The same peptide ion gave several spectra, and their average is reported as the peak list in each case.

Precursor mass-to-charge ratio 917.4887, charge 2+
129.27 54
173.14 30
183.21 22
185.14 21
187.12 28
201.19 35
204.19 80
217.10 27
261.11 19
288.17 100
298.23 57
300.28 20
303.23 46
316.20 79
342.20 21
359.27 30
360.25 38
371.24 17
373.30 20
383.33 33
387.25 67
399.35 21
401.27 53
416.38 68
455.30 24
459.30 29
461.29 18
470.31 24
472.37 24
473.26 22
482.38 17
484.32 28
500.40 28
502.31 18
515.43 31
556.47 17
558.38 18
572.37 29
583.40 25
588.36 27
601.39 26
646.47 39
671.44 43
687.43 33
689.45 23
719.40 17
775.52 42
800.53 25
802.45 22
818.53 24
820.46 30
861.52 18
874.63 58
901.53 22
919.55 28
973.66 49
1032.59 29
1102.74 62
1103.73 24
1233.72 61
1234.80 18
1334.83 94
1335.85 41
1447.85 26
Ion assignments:
| m/z | ion |
|---|---|
| 204.19 | y2 |
| 303.23 | y3 |
| 416.38 | y4 |
| 515.43 | y5 |
| 646.47 | y6 |
| 775.52 | y7 |
| 874.63 | y8 |
| 973.66 | y9 |
| 1102.74 | y10 |
| 1233.72 | y11 |
| 1334.83 | y12 |
| 1447.85 | y13 |
| 201.19 | b2 |
| 316.20 | b3 |
| 387.25 | b4 |
| 500.40 | b5 |
| 601.39 | b6 |
| 861.52 | b8 |
| 187.12 | y2-NH3 |
| 399.35 | y4-NH3 |
| 183.21 | b2-H2O |
| 298.23 | b3-H2O |
| 482.38 | b5-H2O |
| 583.40 | b6-H2O |
| 173.14 | a2 |
| 288.17 | a3 |
| 359.27 | a4 |
| 472.37 | a5 |
| 1103.73 | y10 13C |
| 1234.80 | y11 13C |
| 1335.85 | y12 13C |
Suggested sequence: VTDALTMEVVEMVLVGK
Match probability: 99%
Close rivals: -
Formula: C80H140N18O26S2; Order not fixed by the main ion series: V1-T2, G16-K17

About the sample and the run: Sample organism: Zea mays. Peptide fragmentation: HCD. MS2 resolution: low (0.5 m/z tolerance).